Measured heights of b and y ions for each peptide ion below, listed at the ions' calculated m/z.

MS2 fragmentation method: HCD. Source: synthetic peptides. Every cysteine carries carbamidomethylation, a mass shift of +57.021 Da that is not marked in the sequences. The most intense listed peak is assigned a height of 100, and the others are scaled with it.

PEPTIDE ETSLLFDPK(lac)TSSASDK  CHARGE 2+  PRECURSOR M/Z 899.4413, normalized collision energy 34
147.113 11 y1
231.098 5 b2
262.140 7 y2
318.130 15 b3
349.172 5 y3
420.209 4 y4
431.214 9 b4
496.748 7 y9^2
507.241 8 y5
544.298 3 b5
594.273 16 y6
695.321 20 y7
895.437 7 y8
992.490 100 y9
1107.516 35 y10
1254.585 35 y11
1367.669 16 y12
1567.785 2 y14

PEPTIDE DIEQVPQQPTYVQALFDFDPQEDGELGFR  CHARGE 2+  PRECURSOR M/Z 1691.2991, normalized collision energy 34
175.119 6 y1
229.118 17 b2
358.161 10 b3
379.209 8 y3
486.219 21 b4
492.293 12 y4
585.288 14 b5
678.357 37 y6
793.384 6 y7
922.427 5 y8
1147.538 100 y10
1262.565 7 y11
1409.633 6 y12
1671.729 7 y14

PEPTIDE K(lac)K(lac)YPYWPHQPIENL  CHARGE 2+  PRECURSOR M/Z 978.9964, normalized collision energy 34
132.102 2 y1
246.145 6 y2
375.187 4 y3
401.239 100 b2
564.303 72 b3
585.324 32 y5
713.383 7 y6
824.419 4 b5
850.442 14 y7
947.495 43 y8
1010.498 7 b6
1133.574 8 y9
1296.637 3 y10
1372.668 4 b9
1393.690 23 y11
1556.753 6 y12

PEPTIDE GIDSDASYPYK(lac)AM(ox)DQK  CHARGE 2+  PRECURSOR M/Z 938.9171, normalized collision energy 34
147.113 11 y1
171.113 22 b2
275.171 9 y2
286.140 14 b3
390.198 9 y3
537.234 21 y4
608.271 43 y5
808.387 11 y6
1068.503 100 y8
1231.566 29 y9
1318.598 19 y10

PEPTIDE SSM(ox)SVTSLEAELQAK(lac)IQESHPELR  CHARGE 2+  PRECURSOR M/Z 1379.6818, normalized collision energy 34
175.119 26 y1
288.203 37 y2
409.139 11 b4
514.298 100 y4
651.357 33 y5
738.389 23 y6
867.432 22 y7
995.490 43 y8
1108.575 42 y9
1308.691 28 y10
1379.728 70 y11
1507.786 33 y12
1620.870 29 y13
1749.913 13 y14
1820.950 32 y15
1949.993 19 y16

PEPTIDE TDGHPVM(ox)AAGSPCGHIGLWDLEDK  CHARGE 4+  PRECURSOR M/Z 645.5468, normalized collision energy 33
147.113 100 y1
217.082 27 b2
262.140 59 y2
304.145 14 b6^2
377.663 51 b7^2
391.182 16 y3
411.162 30 b4
413.182 19 b8^2
504.266 41 y4
544.785 59 y9^2
607.283 40 b6
613.314 7 y10^2
619.293 23 y5
754.319 33 b7
805.373 38 y6
825.356 53 b8
842.393 24 y15^2
953.415 7 b10
1088.562 60 y9
1225.621 9 y10
1282.643 20 y11

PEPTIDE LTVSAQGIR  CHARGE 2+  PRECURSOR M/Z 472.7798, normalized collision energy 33
175.119 12 y1
215.139 1 b2
288.203 1 y2
314.207 9 b3
401.239 5 b4
416.238 5 y8^2
472.277 4 b5
473.283 5 y4
544.320 11 y5
631.352 100 y6
831.468 26 y8

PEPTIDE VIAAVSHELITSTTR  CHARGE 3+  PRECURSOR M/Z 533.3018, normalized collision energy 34
175.119 68 y1
213.160 43 b2
276.167 6 y2
377.214 7 y3
464.246 21 y4
529.285 52 y9^2
565.294 59 y5
572.801 36 y10^2
622.336 15 y11^2
657.854 21 y12^2
678.378 46 y6
693.373 100 y13^2
749.915 23 y14^2
791.462 68 y7
920.505 96 y8
920.520 96 b9
1057.564 36 y9
1144.596 42 y10
1243.664 5 y11

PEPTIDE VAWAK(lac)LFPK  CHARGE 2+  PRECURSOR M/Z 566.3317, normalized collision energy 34
147.113 57 y1
171.113 43 b2
244.166 100 y2
391.234 42 y3
481.279 16 y7^2
504.318 23 y4
704.434 37 y5
775.471 80 y6
961.551 45 y7
1032.588 29 y8

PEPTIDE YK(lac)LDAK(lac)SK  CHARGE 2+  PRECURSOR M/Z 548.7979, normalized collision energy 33
147.113 5 y1
234.145 10 y2
364.187 31 b2
434.261 12 y3
467.266 8 y7^2
475.745 2 b7^2
477.271 4 b3
505.298 27 y4
592.298 1 b4
620.325 35 y5
663.335 1 b5
733.409 100 y6
933.525 24 y7